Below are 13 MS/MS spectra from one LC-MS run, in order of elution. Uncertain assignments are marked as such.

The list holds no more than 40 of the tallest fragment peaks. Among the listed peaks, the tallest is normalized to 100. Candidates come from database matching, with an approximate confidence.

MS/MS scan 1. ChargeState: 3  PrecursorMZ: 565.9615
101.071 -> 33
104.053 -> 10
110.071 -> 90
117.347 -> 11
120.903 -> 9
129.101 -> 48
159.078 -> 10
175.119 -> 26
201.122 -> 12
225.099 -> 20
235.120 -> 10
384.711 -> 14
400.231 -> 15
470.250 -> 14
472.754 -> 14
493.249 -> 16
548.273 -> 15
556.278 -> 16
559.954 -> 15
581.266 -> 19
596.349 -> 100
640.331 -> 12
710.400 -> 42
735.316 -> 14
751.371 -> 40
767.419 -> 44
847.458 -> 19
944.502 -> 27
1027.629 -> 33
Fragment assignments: y1 175.119 | y3 400.231 | y5 596.349 | y6 710.400 | y7 847.458 | y8 944.502 | y8++ 472.754 | b2 225.099 | b5 581.266 | b7 751.371 | b9++ 493.249 | precursor-NH3+++ 559.954 | internal PH 235.120 | imm Q 101.071 | imm H 110.071
Best candidate: HSQEVVAPHNPVPQR as its M+1 isotope [very high]

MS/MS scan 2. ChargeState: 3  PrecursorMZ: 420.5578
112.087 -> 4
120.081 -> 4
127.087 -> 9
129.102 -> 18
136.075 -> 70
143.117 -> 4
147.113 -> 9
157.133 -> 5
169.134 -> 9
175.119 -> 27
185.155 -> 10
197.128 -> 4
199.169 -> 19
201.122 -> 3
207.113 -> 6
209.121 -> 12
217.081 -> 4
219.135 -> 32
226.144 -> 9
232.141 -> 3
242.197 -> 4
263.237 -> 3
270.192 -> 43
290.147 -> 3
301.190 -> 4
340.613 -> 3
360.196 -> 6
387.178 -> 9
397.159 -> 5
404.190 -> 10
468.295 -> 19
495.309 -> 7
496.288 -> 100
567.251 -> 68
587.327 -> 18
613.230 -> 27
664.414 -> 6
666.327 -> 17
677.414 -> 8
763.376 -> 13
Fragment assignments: y1 175.119 | y2 290.147 | y3 404.190 | y4 567.251 | y5 666.327 | y6 763.376 | b2 270.192 | b4 496.288 | b2-NH3++ 127.087 | a2 242.197 | a4 468.295 | internal PV-CO 169.134 | internal PV 197.128 | imm R-NH3 112.087 | imm Y 136.075
Best candidate: RLPEPVYNDR as its M+1 isotope [very high]

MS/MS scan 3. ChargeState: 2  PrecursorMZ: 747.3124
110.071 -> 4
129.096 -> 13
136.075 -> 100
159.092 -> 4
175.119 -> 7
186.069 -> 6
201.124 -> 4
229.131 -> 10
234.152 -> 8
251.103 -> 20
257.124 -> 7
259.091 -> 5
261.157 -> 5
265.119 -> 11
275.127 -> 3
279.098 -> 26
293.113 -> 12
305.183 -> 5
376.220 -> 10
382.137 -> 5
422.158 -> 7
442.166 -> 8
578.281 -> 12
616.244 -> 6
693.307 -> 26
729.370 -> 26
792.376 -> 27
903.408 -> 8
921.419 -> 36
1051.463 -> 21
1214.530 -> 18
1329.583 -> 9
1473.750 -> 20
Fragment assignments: y3 305.183 | y4 376.220 | y6 578.281 | y7 693.307 | y8 792.376 | y9 921.419 | b2 279.098 | b3 442.166 | y9-H2O 903.408 | a2 251.103 | internal EE 259.091 | internal YE-CO 265.119 | internal YE 293.113 | internal YEE 422.158 | imm Y 136.075
Best candidate: YDYEEVDSDAASK as its M+2 isotope [very high]

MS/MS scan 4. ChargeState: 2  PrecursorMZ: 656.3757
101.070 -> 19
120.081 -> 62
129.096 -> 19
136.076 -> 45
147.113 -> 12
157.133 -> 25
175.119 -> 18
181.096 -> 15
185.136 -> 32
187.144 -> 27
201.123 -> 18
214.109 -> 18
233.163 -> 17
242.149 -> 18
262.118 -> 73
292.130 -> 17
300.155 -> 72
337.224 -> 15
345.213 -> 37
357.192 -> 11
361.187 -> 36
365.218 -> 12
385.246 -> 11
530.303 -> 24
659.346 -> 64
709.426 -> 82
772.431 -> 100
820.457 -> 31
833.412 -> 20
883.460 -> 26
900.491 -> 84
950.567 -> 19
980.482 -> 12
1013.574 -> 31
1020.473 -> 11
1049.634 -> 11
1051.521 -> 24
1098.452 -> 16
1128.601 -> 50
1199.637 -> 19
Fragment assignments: y1 147.113 | y3 345.213 | y7 709.426 | y9 950.567 | y10 1049.634 | b2 262.118 | b3 361.187 | y8-NH3 820.457 | internal PGPI 365.218 | imm Q 101.070 | imm F 120.081
Best candidate: FNVIQPGPIPTK as its M+1 isotope [moderate]

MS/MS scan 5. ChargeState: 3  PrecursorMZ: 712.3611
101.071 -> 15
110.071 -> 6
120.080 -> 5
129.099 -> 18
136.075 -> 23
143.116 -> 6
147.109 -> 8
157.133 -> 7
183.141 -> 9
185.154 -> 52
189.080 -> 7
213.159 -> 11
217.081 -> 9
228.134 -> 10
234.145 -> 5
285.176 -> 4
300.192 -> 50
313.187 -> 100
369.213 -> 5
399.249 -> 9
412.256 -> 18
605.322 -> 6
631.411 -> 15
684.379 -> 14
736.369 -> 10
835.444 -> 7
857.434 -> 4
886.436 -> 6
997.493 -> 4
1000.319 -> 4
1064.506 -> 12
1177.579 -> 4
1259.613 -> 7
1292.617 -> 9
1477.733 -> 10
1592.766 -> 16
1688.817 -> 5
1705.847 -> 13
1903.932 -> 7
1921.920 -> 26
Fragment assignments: y2 234.145 | y6 605.322 | y7 736.369 | y8 835.444 | y10 1064.506 | y11 1177.579 | y12 1292.617 | y14 1477.733 | y15 1592.766 | y16 1705.847 | y18 1921.920 | b2 213.159 | b3 300.192 | y16-NH3 1688.817 | y18-H2O 1903.932
Best candidate: VISELN(+0.98)GKDINDVMNSGLSK as its M+1 isotope [high]

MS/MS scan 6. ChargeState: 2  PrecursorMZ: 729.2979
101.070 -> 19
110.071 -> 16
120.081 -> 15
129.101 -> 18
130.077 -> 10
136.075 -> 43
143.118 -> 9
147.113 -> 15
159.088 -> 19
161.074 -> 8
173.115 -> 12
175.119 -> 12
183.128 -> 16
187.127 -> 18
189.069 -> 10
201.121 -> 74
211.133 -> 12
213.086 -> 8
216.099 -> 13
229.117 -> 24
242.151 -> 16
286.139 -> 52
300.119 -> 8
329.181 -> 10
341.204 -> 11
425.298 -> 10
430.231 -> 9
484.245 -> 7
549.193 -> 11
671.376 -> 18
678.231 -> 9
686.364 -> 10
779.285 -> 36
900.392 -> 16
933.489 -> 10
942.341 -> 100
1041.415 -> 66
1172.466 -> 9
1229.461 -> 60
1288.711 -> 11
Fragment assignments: y1 175.119 | y4 549.193 | y5 678.231 | y6 779.285 | y7 942.341 | y8 1041.415 | y9 1172.466 | y10 1229.461 | b2 229.117 | b3 286.139 | a2 201.121 | internal GM-CO 161.074 | internal GM 189.069 | imm Q 101.070 | imm Y 136.075
Best candidate: DIGMVYTEQC(+45.99)D(-18.01)R [moderate] or DIGMVYTE(-18.01)QC(+45.99)DR [very low]

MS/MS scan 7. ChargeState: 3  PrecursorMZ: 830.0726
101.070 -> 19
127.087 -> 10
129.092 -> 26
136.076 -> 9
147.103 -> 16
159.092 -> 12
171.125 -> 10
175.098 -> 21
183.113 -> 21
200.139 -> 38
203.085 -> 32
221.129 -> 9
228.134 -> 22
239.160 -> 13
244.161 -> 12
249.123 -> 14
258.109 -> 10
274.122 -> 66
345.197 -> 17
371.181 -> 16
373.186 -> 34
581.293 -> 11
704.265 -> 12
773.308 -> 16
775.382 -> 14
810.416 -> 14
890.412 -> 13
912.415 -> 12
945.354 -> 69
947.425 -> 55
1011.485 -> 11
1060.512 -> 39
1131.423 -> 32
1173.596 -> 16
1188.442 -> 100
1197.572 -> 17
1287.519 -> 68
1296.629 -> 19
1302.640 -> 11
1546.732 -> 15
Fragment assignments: y2 244.161 | y5 581.293 | y7 775.382 | y8 890.412 | y9 947.425 | y10 1060.512 | y11 1173.596 | y12 1302.640 | y14 1546.732 | b2 228.134 | b7-H2O 810.416 | b11-H2O 1296.629 | a1 101.070 | a2 200.139 | imm Y 136.076
Best candidate: QVIEQMVIDEELLGDGHSYSPK as its M+1 isotope [high]

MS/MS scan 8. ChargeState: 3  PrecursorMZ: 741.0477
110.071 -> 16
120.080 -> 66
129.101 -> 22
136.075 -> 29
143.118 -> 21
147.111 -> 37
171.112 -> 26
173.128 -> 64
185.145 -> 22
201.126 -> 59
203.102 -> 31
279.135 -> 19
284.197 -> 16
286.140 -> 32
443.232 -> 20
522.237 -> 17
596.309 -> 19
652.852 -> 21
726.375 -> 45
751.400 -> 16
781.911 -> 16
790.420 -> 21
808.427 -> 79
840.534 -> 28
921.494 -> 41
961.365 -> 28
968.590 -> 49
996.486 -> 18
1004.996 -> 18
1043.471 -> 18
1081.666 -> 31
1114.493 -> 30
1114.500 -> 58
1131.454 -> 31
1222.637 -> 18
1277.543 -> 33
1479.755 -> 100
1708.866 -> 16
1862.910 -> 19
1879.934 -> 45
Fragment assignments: y1 147.111 | y7 751.400 | y8 808.427 | y9 921.494 | b10 1043.471 | b10++ 522.237 | b11 1114.500 | y1-H2O 129.101 | y8-H2O 790.420 | imm H 110.071 | imm F 120.080
Best candidate: ITAHSTDSTEAIAIGAVEASFK as its M+2 isotope [high]

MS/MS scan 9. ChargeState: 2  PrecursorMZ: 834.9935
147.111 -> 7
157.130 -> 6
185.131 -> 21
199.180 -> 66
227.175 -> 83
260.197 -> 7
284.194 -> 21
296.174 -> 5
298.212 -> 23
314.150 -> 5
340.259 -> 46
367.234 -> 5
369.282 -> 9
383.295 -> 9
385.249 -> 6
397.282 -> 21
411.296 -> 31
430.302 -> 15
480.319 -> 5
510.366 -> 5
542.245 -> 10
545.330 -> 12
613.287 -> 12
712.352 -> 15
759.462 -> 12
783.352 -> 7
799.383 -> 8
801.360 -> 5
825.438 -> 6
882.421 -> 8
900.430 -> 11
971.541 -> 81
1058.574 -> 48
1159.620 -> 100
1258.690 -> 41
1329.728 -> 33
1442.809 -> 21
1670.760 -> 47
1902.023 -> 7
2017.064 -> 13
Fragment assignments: y1 147.111 | y2 260.197 | y4 430.302 | y5 545.330 | y7 759.462 | y9 971.541 | y10 1058.574 | y11 1159.620 | y12 1258.690 | y13 1329.728 | y14 1442.809 | b2 227.175 | b3 340.259 | b4 411.296 | b5 510.366 | a2 199.180 | internal ILA 298.212 | internal ILAV 397.282 | internal PN(+0.98)TID 542.245 | internal PN(+0.98)TIDA 613.287
Best candidate: IILAVTSPN(+0.98)TIDAVIK [very high]

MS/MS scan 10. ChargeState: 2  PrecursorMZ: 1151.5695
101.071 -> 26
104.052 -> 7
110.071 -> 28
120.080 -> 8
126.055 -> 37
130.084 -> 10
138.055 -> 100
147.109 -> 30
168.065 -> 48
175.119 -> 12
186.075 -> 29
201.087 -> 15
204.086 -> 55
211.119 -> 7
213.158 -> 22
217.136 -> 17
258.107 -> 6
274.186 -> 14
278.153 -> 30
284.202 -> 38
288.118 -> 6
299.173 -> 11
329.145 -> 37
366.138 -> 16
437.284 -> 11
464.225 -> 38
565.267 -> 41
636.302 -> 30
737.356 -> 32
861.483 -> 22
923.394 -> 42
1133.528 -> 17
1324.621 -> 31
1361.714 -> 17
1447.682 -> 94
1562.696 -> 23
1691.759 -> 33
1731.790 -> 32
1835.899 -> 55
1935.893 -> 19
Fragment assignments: y1 175.119 | y2 274.186 | y13 1447.682 | y14 1562.696 | y15 1691.759 | b2 213.158 | b3 284.202 | y10-NH3 1133.528 | internal AIN 299.173 | imm F 120.080
Best candidate: VIAINVEDPEANAFNSIDDVR as its M+1 isotope [moderate] or VIAIN(+0.98)VEDPEANAFNSIDDVR [very low]

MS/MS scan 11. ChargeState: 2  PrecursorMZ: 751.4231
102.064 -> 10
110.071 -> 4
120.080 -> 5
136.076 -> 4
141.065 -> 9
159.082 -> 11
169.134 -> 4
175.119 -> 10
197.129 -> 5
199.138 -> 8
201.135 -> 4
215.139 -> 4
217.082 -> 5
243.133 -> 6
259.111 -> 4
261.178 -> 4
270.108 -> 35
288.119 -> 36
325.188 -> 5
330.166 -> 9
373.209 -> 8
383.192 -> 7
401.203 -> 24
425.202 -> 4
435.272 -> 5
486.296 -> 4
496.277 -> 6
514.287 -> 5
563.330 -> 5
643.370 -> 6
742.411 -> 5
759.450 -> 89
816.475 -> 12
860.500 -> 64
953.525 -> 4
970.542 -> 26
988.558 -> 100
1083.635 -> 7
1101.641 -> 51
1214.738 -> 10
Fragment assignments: y1 175.119 | y3 435.272 | y4 563.330 | y6 759.450 | y7 860.500 | y8 988.558 | y9 1101.641 | b3 288.119 | b4 401.203 | b5 514.287 | y8-H2O 970.542 | y9-H2O 1083.635 | b2-H2O 141.065 | b3-H2O 270.108 | b4-H2O 383.192 | b5-H2O 496.277 | a4 373.209 | a5 486.296 | precursor-H2O++ 742.411 | internal PV-CO 169.134 | internal PV 197.129 | internal EL-CO 215.139 | internal SE 217.082 | internal EL 243.133 | internal PVQ 325.188 | internal SEL 330.166 | imm F 120.080
Best candidate: ASELLQTPVQLFR [very high]

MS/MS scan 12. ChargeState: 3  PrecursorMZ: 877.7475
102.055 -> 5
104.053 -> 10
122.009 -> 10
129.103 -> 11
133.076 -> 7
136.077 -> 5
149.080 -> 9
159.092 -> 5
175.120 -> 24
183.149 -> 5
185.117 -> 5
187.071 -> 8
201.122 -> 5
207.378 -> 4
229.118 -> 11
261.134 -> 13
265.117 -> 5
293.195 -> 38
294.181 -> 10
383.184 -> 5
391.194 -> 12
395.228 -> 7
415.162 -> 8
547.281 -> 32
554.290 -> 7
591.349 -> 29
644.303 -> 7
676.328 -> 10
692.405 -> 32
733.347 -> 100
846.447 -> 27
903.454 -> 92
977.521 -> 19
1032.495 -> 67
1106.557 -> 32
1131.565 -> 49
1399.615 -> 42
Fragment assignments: y1 175.120 | y3 391.194 | y5 547.281 | y6 676.328 | y7 733.347 | y8 846.447 | y9 903.454 | y10 1032.495 | y11 1131.565 | b4 395.228 | b6 591.349 | b7 692.405 | b10 977.521 | b11 1106.557 | b14 1399.615 | a2 183.149 | internal EG 187.071 | internal VT 201.122 | internal VE 229.118 | internal PPV 294.181 | internal PGME 415.162 | imm E 102.055 | imm M 104.053
Best candidate: LPSPPVTPGMEC(+45.99)SGVVEGLGEGVTDR as its M+2 isotope [very high]

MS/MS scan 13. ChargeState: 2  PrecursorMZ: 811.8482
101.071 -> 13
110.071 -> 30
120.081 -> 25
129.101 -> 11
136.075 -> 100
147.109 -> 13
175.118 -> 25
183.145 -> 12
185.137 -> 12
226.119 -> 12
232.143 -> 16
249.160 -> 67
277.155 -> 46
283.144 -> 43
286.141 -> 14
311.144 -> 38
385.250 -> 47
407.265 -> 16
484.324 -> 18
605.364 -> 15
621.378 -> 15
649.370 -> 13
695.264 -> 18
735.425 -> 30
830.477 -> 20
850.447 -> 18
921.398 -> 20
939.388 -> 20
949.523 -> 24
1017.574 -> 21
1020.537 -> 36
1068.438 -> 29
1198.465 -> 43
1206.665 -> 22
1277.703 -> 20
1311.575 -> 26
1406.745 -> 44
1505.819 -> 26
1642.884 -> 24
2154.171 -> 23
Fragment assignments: y1 175.118 | y5 695.264 | y7 939.388 | y8 1068.438 | b2 311.144 | y7-H2O 921.398 | a2 283.144 | imm Q 101.071 | imm F 120.081 | imm Y 136.075
Best candidate: YFIEEMIQDQC(+45.99)R as its M+2 isotope [moderate]

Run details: The specimen is from Acipenser baerii. Peptides were produced with trypsin as the protease. Instrument used: Orbitrap Exploris 480.